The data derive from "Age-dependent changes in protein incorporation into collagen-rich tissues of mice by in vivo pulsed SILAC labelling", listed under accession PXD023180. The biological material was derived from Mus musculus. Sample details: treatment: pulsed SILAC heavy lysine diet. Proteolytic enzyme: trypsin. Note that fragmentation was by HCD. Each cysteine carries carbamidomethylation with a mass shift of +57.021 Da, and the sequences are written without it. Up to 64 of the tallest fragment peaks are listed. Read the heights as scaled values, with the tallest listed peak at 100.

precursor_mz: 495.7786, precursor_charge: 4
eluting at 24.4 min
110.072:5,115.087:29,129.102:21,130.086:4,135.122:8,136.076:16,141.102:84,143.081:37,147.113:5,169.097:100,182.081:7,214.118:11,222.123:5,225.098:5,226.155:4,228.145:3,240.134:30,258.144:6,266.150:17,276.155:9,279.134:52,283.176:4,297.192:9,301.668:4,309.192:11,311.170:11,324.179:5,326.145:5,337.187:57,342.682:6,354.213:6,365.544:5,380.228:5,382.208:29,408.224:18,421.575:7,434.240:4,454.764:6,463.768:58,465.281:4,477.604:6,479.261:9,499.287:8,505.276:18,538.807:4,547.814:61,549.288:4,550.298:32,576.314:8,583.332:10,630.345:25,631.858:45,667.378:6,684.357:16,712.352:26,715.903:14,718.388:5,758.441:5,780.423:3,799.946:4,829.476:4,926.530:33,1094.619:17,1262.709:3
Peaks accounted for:
- 115.09: a2
- 129.10: y1-H2O
- 130.09: y1-NH3
- 141.10: internal AP-CO
- 143.08: b2
- 147.11: y1
- 169.10: internal AP
- 214.12: b3
- 226.16: internal KP
- 240.13: internal AAP
- 258.14: y2-H2O
- 266.15: internal PAP
- 276.16: y2
- 283.18: a4
- 297.19: internal PAK
- 311.17: b4
- 337.19: internal APAP
- 354.21: a5
- 365.54: y10 3+
- 382.21: b5
- 421.58: y12 3+
- 434.24: internal PAPAP
- 454.76: y8-H2O 2+
- 463.77: y8 2+
- 465.28: internal PAPAK
- 477.60: y14 3+
- 479.26: b6
- 499.29: y9 2+
- 505.28: internal PAPAPA
- 538.81: y10-H2O 2+
- 547.81: y10 2+
- 550.30: b7
- 583.33: y11 2+
- 630.35: y5
- 631.86: y12 2+
- 667.38: y13 2+
- 715.90: y14 2+
- 718.39: b9
- 758.44: y6
- 799.95: y16 2+
- 829.48: y7
- 926.53: y8
- 1094.62: y10
- 1262.71: y12
Best hit: AAAPAPAPAPAPAPAKPKEEK (prob. 0.99)
PTMs: none
Formula: C90H146N24O26
Explained intensity: 80%
Bonds covered: 17 of 20
Protein: Myosin light chain 1/3, skeletal muscle isoform (Myl1, P05977)
Observed mass: 1979.085 Da
Order not fixed by the main ion series: P17-E19